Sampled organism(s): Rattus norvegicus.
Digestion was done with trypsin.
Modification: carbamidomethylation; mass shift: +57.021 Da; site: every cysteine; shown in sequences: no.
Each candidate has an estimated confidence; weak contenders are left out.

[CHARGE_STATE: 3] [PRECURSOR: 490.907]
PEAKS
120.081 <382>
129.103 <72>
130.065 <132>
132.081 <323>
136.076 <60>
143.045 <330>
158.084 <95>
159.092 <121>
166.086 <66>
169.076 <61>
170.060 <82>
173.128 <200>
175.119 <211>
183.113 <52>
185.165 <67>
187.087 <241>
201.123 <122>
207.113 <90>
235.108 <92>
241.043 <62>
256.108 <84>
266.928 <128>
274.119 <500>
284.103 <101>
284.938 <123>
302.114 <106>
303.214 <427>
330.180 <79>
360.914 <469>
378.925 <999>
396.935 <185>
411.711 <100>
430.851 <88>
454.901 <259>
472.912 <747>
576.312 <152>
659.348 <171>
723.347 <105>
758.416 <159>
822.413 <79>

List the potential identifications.
DWFSIVM(+15.99)ASDKR
Confidence in the match: confident
Lower-ranked matches: none

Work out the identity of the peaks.
175.119 is y1 +R, 303.214 is y2 +K, 576.312 is y5 +ASD, 723.347 is y6 +M(+15.99), 822.413 is y7 +V, 411.711 is y7²⁺, 302.114 is b2 +DW, 659.348 is y6-CH4SO, 758.416 is y7-CH4SO, 284.103 is b2-H2O, 274.119 is a2, 120.081 is imm. F, 159.092 is imm. W

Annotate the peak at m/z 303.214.
Peak m/z 303.214 -> y2: the last 2 residues (KR), charge 1+.